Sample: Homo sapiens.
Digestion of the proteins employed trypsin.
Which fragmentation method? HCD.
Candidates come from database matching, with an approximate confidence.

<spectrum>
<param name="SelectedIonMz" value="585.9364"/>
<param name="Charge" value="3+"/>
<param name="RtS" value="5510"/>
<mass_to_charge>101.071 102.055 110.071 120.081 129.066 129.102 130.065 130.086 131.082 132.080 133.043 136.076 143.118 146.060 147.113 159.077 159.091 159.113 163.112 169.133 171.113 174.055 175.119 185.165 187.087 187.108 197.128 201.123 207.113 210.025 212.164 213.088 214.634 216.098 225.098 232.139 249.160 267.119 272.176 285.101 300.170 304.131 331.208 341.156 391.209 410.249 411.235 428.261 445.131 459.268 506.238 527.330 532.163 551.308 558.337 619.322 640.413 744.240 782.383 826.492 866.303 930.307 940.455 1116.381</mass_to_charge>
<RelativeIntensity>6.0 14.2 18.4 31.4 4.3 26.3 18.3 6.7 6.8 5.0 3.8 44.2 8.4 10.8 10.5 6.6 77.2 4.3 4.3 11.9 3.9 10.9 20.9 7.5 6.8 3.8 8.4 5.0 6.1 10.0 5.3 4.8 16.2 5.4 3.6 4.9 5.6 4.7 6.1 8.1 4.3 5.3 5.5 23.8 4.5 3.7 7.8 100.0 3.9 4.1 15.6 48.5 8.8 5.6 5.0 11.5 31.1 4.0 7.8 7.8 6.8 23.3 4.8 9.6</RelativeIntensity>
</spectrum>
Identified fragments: 102.055 (E immonium) | 110.071 (H immonium) | 133.043 (C(cam) immonium) | 159.091 (W immonium) | 169.133 (int(VP-CO)) | 175.119 (y1) | 197.128 (int(VP)) | 213.088 (int(PD)) | 214.634 (y4++) | 232.139 (y2) | 272.176 (int(WL-CO)) | 285.101 (b2) | 300.170 (int(WL)) | 331.208 (y3) | 410.249 (y4-H2O) | 411.235 (y4-NH3) | 428.261 (y4) | 445.131 (b3) | 527.330 (y5) | 532.163 (b4) | 640.413 (y6) | 744.240 (b6) | 826.492 (y7) | 866.303 (b8-CH4SO) | 930.307 (b8) | 1116.381 (b9)
Best candidate: M(+15.99)HC(+57.02)SPDGEWLVPVGR
How sure: confident
Explained intensity: 56%
Cleavages seen: 11 of 14
Source protein: Ephrin type-A receptor 1 (EPHA1, P21709)
Protein positions: 247-261
Species: Homo sapiens